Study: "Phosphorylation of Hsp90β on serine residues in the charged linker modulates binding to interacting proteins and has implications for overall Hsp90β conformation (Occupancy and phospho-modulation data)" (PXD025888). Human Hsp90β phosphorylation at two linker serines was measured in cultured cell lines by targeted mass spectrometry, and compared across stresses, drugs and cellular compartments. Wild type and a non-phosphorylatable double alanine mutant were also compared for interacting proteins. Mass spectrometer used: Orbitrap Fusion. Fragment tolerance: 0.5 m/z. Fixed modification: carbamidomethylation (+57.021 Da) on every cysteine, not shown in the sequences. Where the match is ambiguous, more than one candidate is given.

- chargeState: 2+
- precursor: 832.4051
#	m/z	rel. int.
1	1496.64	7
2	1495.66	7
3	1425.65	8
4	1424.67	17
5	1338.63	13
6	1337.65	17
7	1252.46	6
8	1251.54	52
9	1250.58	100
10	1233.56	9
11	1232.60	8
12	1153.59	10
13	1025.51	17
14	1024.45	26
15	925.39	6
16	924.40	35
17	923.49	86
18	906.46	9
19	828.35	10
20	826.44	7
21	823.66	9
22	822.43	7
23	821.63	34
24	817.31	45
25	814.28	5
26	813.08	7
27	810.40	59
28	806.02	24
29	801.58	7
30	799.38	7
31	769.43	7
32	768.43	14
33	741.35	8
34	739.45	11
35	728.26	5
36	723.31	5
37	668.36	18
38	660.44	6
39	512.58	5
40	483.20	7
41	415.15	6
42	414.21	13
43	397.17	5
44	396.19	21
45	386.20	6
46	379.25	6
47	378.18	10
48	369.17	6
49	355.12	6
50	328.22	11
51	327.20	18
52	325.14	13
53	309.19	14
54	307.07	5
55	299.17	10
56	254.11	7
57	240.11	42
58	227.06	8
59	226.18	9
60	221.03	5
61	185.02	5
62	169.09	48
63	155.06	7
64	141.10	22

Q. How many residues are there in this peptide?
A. The peptide is 17 residues long.

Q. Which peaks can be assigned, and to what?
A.
mz,ion
1250.58,y12
923.49,y9
810.40,a9
1251.54,y12 iso1
169.09,b2
240.11,b3
924.40,y9 iso1
1024.45,y10
141.10,a2
396.19,b5-H2O
668.36,y6
327.20,b4
1424.67,y14
1025.51,y10 iso1
1337.65,y13
309.19,b4-H2O
1338.63,y13 iso1
414.21,b5
739.45,y7
1153.59,y11
299.17,a4
823.66,prec-H2O^2
226.18,y2
906.46,y9-NH3
1233.56,y12-NH3
1232.60,y12-H2O
1425.65,y14 iso1
741.35,b8
155.06,y1
1495.66,y15
826.44,y8
1496.64,y15 iso1
386.20,a5
355.12,y3
660.44,y13-H2O^2
925.39,b10
723.31,b8-H2O

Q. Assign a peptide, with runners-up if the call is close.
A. {"PAASSPETPSAGQQEAK[Label:13C(6)15N(2)]": "99%"}

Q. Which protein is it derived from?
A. Inner centromere protein (INCENP, Q9NQS7), residues 417 to 433.

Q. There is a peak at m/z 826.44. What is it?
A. Peak at m/z 826.44, assigned y8: the last 8 residues (SAGQQEAK), charge 1+.